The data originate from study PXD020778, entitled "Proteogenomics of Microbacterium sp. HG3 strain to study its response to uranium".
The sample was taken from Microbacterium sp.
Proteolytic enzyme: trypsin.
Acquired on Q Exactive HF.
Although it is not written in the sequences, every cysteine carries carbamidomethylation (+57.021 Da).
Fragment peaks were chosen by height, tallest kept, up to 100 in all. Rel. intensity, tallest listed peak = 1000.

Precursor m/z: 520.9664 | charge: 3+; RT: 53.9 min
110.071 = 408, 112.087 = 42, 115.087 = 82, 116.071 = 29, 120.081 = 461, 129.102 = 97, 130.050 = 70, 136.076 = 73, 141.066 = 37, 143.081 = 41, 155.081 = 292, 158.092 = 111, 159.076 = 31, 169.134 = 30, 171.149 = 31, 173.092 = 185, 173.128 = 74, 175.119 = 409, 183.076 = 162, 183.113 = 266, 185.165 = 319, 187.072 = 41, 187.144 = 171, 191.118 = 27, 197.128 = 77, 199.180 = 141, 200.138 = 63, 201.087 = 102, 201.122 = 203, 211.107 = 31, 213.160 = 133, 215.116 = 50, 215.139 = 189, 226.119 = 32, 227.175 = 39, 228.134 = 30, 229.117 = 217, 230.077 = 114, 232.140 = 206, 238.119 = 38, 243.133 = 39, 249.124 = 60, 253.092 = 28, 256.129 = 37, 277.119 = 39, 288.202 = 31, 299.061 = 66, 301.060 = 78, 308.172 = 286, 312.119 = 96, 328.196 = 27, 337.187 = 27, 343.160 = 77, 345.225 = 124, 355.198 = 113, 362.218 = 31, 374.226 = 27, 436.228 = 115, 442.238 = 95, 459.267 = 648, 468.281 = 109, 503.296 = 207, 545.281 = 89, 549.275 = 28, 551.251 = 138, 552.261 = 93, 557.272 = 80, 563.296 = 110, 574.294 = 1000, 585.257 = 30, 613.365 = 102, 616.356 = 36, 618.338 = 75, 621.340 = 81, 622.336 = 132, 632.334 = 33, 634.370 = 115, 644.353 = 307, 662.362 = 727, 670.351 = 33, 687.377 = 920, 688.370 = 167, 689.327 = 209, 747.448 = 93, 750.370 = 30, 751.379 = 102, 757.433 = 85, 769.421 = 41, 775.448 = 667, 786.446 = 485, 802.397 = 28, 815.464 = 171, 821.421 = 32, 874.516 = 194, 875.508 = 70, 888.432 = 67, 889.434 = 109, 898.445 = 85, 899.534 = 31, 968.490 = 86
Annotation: {"175.12": "y1", "232.14": "y2", "345.23": "y3", "459.27": "y4", "574.29": "y5", "687.38": "y6", "786.45": "y7", "899.53": "y8", "308.17": "b3", "563.30": "b6", "662.36": "b7", "775.45": "b8", "874.52": "b9", "158.09": "y1-NH3", "215.12": "y2-NH3", "328.20": "y3-NH3", "442.24": "y4-NH3", "557.27": "y5-NH3", "670.35": "y6-NH3", "769.42": "y7-NH3", "545.28": "b6-H2O", "644.35": "b7-H2O", "757.43": "b8-H2O", "634.37": "a7", "747.45": "a8", "141.07": "internal-GT-H2O", "155.08": "internal-PG", "159.08": "internal-GT", "173.13": "internal-TV-CO", "183.11": "internal-TV-H2O", "185.17": "internal-VI-CO", "200.14": "internal-NI-CO", "201.12": "internal-TV", "213.16": "internal-VI", "228.13": "internal-NI", "229.12": "internal-LD", "230.08": "internal-DN", "238.12": "internal-PGT-H2O", "256.13": "internal-PGT", "343.16": "internal-LDN", "355.20": "internal-PGTV", "468.28": "internal-PGTVI", "110.07": "immonium H", "112.09": "immonium R-NH3"}
Interpretation: LGHPGTVIVLDNIGR
Confidence in the match: 99%
Molecular formula: C69H117N21O20
Error: -0.6 ppm
Bond coverage: 10 of 14
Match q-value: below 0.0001
Precursor neutral mass: 1559.877 Da
Residues the ladder does not order: L1-H3, P4-T6